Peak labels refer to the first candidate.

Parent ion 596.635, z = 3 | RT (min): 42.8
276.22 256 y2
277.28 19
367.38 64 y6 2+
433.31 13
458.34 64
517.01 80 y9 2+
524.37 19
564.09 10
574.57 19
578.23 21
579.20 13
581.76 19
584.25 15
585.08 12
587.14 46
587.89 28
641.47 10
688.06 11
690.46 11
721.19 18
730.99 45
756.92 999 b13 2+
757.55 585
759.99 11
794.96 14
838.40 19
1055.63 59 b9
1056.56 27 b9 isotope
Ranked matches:
  IRELEDALDGERDTR [0.90]
PTMs: none
Elemental formula: C72H122N24O29
Theoretical neutral mass: 1786.8810 Da
Explained intensity: 59%
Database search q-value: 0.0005
Protein's organism: Magallana gigas
Observed mass: 1786.883 Da
Residues whose order the peaks leave open: I1-D6, A7-D9, G10-D13, T14-R15

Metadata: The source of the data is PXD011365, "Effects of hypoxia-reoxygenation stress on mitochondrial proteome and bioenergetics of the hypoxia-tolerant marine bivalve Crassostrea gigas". The sample was obtained from Magallana gigas. Experimental condition: material: gill mitochondria. Protease used: trypsin. Acquired with CID fragmentation. Expect fragment mass errors of up to 0.5 m/z.